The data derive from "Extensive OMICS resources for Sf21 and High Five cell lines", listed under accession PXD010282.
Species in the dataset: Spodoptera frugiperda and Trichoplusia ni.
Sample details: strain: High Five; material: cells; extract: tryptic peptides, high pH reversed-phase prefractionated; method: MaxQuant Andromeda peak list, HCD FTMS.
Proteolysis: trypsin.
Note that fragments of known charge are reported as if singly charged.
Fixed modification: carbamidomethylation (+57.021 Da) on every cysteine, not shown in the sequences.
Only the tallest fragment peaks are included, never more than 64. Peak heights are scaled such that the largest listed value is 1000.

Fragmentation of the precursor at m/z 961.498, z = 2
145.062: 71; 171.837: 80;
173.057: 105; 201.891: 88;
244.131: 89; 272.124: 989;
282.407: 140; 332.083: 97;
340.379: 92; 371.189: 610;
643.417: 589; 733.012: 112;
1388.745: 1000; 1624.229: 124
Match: [Carbamyl]-EVVYPFGDITDPITGKK (40%)
Peak labels: [(643.417, "y6"), (1388.745, "y13"), (173.057, "b1"), (272.124, "b2"), (371.189, "b3"), (145.062, "a1"), (244.131, "a2")]